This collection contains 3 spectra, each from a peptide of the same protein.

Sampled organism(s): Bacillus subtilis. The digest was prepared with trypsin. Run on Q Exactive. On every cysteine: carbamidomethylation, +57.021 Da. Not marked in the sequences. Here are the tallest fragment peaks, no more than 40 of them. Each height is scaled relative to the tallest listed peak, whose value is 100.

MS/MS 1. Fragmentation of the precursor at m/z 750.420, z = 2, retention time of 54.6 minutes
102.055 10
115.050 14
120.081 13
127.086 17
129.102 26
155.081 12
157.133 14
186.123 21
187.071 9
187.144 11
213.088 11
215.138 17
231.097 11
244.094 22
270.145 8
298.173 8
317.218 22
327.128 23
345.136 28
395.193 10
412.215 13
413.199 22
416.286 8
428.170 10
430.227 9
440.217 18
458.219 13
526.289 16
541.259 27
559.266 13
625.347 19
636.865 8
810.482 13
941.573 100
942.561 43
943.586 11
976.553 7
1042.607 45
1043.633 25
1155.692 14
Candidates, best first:
1. GGETLTPSLDLVGKI: 0.99
Fragment assignments:
102.055 10 immonium E
115.050 14 b2
120.081 13 none
127.086 17 none
129.102 26 none
155.081 12 none
157.133 14 none
186.123 21 internal-GK
187.071 9 internal-GE
187.144 11 internal-TL-CO
213.088 11 internal-ET-H2O
215.138 17 internal-TL
231.097 11 internal-ET
244.094 22 b3
270.145 8 none
298.173 8 internal-PSL
317.218 22 y3
327.128 23 b4-H2O
345.136 28 b4
395.193 10 none
412.215 13 none
413.199 22 internal-PSLD
416.286 8 y4
428.170 10 none
430.227 9 a5
440.217 18 b5-H2O
458.219 13 b5
526.289 16 none
541.259 27 b6-H2O
559.266 13 b6
625.347 19 none
636.865 8 none
810.482 13 none
941.573 100 y9
942.561 43 none
943.586 11 none
976.553 7 none
1042.607 45 y10
1043.633 25 none
1155.692 14 y11

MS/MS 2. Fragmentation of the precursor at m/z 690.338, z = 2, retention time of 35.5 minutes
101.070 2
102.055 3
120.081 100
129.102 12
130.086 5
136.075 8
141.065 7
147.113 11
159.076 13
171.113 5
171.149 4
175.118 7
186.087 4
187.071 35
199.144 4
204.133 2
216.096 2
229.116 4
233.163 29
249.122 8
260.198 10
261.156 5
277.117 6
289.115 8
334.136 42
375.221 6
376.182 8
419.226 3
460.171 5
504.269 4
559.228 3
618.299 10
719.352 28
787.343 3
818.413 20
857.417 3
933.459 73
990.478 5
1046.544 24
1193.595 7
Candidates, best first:
1. GEFIDVTNEDLK: 0.99
Fragment assignments:
101.070 2 none
102.055 3 immonium E
120.081 100 immonium F
129.102 12 y1-H2O
130.086 5 y1-NH3
136.075 8 none
141.065 7 none
147.113 11 y1
159.076 13 a2
171.113 5 none
171.149 4 none
175.118 7 none
186.087 4 none
187.071 35 b2
199.144 4 none
204.133 2 none
216.096 2 internal-TN
229.116 4 internal-ID
233.163 29 none
249.122 8 internal-EF-CO
260.198 10 y2
261.156 5 none
277.117 6 internal-EF
289.115 8 none
334.136 42 b3
375.221 6 y3
376.182 8 internal-FID
419.226 3 none
460.171 5 none
504.269 4 y4
559.228 3 none
618.299 10 y5
719.352 28 y6
787.343 3 none
818.413 20 y7
857.417 3 none
933.459 73 y8
990.478 5 none
1046.544 24 y9
1193.595 7 y10

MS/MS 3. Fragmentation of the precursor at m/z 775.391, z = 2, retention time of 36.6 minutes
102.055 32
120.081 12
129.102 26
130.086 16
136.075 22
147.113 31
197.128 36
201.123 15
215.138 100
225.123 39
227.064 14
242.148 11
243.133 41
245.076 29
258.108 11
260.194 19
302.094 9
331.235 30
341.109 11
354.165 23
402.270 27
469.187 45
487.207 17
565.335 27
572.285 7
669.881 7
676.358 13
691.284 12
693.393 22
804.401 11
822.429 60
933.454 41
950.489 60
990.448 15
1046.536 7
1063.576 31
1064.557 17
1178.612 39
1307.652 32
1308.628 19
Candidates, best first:
1. ELEDLQEQYAALK: 0.99
Fragment assignments:
102.055 32 a1
120.081 12 none
129.102 26 y1-H2O
130.086 16 y1-NH3
136.075 22 immonium Y
147.113 31 y1
197.128 36 none
201.123 15 none
215.138 100 a2
225.123 39 b2-H2O
227.064 14 internal-ED-H2O
242.148 11 internal-LQ
243.133 41 b2
245.076 29 internal-ED
258.108 11 internal-QE
260.194 19 y2
302.094 9 none
331.235 30 y3
341.109 11 none
354.165 23 b3-H2O
402.270 27 y4
469.187 45 b4-H2O
487.207 17 b4
565.335 27 y5
572.285 7 none
669.881 7 none
676.358 13 y6-NH3
691.284 12 none
693.393 22 y6
804.401 11 none
822.429 60 y7
933.454 41 y8-NH3
950.489 60 y8
990.448 15 none
1046.536 7 y9-NH3
1063.576 31 y9
1064.557 17 none
1178.612 39 y10
1307.652 32 y11
1308.628 19 none

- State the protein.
  Alkyl hydroperoxide reductase C (ahpC, P80239).

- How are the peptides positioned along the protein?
  GEFIDVTNEDLK (19-30), ELEDLQEQYAALK (50-62), GGETLTPSLDLVGKI (173-187).

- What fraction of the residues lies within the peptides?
  Sequence coverage: 40/187 residues, 21%.